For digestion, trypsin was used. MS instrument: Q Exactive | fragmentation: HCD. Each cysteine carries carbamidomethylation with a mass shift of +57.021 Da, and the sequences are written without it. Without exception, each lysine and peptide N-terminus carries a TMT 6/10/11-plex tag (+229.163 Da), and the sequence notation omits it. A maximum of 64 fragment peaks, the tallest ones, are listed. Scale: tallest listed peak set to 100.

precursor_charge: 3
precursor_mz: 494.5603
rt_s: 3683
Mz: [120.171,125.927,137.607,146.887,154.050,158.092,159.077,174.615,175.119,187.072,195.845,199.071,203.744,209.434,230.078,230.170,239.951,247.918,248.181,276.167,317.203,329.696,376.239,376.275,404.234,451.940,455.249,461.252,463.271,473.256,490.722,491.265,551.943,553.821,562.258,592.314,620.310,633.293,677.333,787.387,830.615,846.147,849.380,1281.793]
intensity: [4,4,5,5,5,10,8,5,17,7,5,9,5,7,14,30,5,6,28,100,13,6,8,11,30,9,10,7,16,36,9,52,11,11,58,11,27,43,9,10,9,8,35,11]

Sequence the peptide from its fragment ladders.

Precursor neutral mass is 1480.659 Da (m/z 494.5603, charge state 3+).

y series (read from the C-terminus; start 19.018, water plus a proton):
y1 175.119: +156.101 = R
y2 276.167: +101.048 = T
y(n) 562.258: +286.091 = a stretch of undetermined residues
y(n) 633.293: +71.035 = A
Between the last y ion and the whole peptide (MH+): 848.37 = a stretch of undetermined residues

b series from the N-terminal end, starting value H+ (1.007):
b1 317.203: +316.196 = S with the terminal +229.16
b2 404.234: +87.031 = S
b3 491.265: +87.031 = S
b4 620.310: +129.045 = E
b5 677.333: +57.023 = G
b7 849.380: +172.047 = possibly D + G

These singly charged ions give only part of the sequence: SSSEG<gap 172.047>A<gap 286.091>TR.

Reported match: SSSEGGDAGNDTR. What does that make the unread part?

The gap of 172.047 is GD, calculated 172.048.
The gap of 286.091 is GND, calculated 286.091.
Calculated mass 1480.659 Da; observed 1480.659 Da.

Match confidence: 99%
Peak assignments: y1 175.12, y2 276.17, y5 562.26, y6 633.29, b1 317.20, b2 404.23, b3 491.27, b4 620.31, b5 677.33, b7 849.38, y1-17 158.09, b3-18 473.26, a2 376.24, a3 463.27, a4 592.31, internal EG-28 159.08, internal EG 187.07, internal ND 230.08, intact tag 230.17